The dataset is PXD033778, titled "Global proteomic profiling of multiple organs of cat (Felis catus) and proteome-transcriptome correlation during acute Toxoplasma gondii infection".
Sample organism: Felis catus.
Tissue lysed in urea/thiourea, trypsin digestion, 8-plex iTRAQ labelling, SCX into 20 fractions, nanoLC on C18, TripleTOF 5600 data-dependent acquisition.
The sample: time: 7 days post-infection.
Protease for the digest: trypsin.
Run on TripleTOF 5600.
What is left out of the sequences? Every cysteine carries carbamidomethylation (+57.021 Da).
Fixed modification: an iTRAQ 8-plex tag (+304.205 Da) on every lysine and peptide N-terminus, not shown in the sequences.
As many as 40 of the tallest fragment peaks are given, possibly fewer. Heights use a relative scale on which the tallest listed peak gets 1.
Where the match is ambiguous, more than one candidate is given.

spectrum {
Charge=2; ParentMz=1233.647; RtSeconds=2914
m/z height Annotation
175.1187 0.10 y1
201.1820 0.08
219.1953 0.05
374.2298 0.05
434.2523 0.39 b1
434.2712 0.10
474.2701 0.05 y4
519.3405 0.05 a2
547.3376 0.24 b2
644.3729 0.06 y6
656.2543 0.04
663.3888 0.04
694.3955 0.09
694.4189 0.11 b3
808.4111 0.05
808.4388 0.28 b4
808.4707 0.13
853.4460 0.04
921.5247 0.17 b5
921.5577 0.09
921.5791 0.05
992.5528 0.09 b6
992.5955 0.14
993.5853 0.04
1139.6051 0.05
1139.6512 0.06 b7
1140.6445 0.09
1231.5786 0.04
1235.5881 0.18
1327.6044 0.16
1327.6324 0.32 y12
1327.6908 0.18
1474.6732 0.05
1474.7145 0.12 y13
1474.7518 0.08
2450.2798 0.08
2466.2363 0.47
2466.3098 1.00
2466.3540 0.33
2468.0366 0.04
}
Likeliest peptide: EIFNIAFPEEQAEAVAVER (99%)
Modified residues: only the fixed ones | Elemental formula: C104[13C]7H172N27[15N]O35 | Theoretical neutral mass: 2465.2745 Da | Matched intensity: 35% | Backbone bonds with an ion: 10 of 18 | Protein match: Lon protease homolog, mitochondrial (LONP1, A0ABI7ZML1) | Protein positions: 942-960 | Precursor neutral mass: 2465.279 Da | Residues the ladder does not order: P8-E13, A14-V15, A16-E18